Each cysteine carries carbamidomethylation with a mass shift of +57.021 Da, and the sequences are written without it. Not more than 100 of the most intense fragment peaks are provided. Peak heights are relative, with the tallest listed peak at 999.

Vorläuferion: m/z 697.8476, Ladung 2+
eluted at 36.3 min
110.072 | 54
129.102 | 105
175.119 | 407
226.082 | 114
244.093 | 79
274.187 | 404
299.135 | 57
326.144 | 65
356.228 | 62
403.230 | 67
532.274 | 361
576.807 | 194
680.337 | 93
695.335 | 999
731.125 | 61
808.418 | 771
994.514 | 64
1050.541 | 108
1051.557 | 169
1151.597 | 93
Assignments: 175.119 is y1 +R | 274.187 is y2 +V | 403.230 is y3 +E | 532.274 is y4 +E | 695.335 is y5 +Y | 808.418 is y6 +L | 1151.597 is y8 +TK[+114.0429] | 244.093 is b2 +EN | 226.082 is b2-H2O | 356.228 is int. K[+114.0429]L
Candidates:
  ENTK[+114.0429]LYEEVR (0.99)
Molecular formula: C59H95N17O22
Error: -2.2 ppm
Explained intensity: 78%
Bond coverage: 7 of 9
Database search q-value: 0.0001
Protein: Activating signal cointegrator 1 complex subunit 3 (Ascc3, E9PZJ8)
Precursor neutral mass: 1393.681 Da
Residues whose order the peaks leave open: E1-N2, T3-K4

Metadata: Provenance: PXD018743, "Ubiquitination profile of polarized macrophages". The sample derives from Mus musculus. Sample conditions: material: macrophages; treatment: vehicle (PBS); extract: K-ε-GG ubiquitin remnant peptide enrichment. Digestion: trypsin. Mass spectrometer: Q Exactive. Fragmentation method: HCD.